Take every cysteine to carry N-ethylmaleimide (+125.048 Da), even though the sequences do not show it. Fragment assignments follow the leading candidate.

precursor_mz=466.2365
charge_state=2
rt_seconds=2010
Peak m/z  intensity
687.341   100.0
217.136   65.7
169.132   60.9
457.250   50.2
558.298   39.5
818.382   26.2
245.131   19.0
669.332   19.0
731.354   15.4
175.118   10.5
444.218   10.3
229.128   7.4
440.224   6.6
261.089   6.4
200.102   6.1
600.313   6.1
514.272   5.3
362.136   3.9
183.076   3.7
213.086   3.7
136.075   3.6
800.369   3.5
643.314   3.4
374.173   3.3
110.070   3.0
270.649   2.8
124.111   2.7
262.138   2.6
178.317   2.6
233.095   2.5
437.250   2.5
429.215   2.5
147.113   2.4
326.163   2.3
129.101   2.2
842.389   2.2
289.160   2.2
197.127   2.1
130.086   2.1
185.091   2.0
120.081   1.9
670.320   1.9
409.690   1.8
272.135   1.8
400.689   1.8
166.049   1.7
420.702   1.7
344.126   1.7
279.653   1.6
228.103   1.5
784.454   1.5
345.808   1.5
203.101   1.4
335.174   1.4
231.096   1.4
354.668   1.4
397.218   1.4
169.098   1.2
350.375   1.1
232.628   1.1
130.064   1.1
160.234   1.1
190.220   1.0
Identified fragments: 175.118 y1, 289.160 y2, 457.250 y4, 229.128 y4^2, 558.298 y5, 279.653 y5^2, 687.341 y6, 818.382 y7, 409.690 y7^2, 245.131 b2, 374.173 b3, 643.314 b6, 272.135 y2-NH3, 440.224 y4-NH3, 270.649 y5-H2O^2, 669.332 y6-H2O, 670.320 y6-NH3, 800.369 y7-H2O, 400.689 y7-H2O^2, 217.136 a2, 169.098 int(PA), 203.101 int(ET-CO), 213.086 int(ET-H2O), 231.096 int(ET), 233.095 int(ME-CO), 261.089 int(ME), 344.126 int(MET-H2O), 362.136 int(MET)
Putative IDs: {"LMETPANR": 0.99}
PTMs: none; Formula: C38H66N12O13S; Share of listed intensity explained: 71%; Backbone bonds with an ion: 6 of 7; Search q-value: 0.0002; Cleavage: one end was not made by the enzyme

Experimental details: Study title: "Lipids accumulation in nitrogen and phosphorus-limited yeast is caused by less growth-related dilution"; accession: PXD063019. Species in the dataset: Yarrowia lipolytica and Rhodotorula toruloides. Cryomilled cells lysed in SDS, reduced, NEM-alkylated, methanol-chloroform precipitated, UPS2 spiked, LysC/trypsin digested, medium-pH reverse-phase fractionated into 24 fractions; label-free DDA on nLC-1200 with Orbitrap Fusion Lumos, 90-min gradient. Experimental condition: strain: IFO0880; material: cells; method: label-free data-dependent acquisition, Orbitrap Fusion Lumos. Protease: trypsin. Frag. method: HCD.